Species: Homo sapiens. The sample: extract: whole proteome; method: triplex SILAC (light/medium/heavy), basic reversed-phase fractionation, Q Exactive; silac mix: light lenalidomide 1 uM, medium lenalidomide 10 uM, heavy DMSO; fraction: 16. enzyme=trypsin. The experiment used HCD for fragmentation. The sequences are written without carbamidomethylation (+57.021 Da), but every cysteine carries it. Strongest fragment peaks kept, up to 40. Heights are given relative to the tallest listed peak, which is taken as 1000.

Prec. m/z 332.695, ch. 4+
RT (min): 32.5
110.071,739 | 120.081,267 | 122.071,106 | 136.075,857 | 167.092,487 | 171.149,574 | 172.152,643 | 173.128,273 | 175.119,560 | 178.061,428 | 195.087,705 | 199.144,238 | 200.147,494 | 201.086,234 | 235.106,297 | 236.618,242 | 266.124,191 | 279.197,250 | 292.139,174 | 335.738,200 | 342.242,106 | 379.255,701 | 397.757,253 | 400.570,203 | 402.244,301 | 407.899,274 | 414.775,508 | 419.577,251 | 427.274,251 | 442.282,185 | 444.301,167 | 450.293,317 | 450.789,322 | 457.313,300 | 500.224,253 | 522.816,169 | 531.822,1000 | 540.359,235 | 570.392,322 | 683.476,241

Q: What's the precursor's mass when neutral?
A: A neutral mass of 1326.751 Da follows from (m/z − 1.00728) × 4.

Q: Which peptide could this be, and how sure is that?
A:
* AGHYAASIIIRR (confident)

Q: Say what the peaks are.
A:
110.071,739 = imm. H | 120.081,267 = unknown | 122.071,106 = unknown | 136.075,857 = imm. Y | 167.092,487 = internal GH-CO | 171.149,574 = unknown | 172.152,643 = unknown | 173.128,273 = unknown | 175.119,560 = y1 | 178.061,428 = unknown | 195.087,705 = internal GH | 199.144,238 = unknown | 200.147,494 = unknown | 201.086,234 = unknown | 235.106,297 = internal YA | 236.618,242 = unknown | 266.124,191 = b3 | 279.197,250 = y4++ | 292.139,174 = unknown | 335.738,200 = y5++ | 342.242,106 = unknown | 379.255,701 = y6++ | 397.757,253 = unknown | 400.570,203 = y10+++ | 402.244,301 = unknown | 407.899,274 = unknown | 414.775,508 = y7++ | 419.577,251 = y11+++ | 427.274,251 = y3-NH3 | 442.282,185 = unknown | 444.301,167 = y3 | 450.293,317 = y8++ | 450.789,322 = unknown | 457.313,300 = unknown | 500.224,253 = b5 | 522.816,169 = y9-H2O++ | 531.822,1000 = y9++ | 540.359,235 = y4-NH3 | 570.392,322 = unknown | 683.476,241 = unknown

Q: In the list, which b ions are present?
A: b3 and b5.

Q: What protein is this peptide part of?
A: Adenosine kinase (ADK, P55263), residues 339 to 350.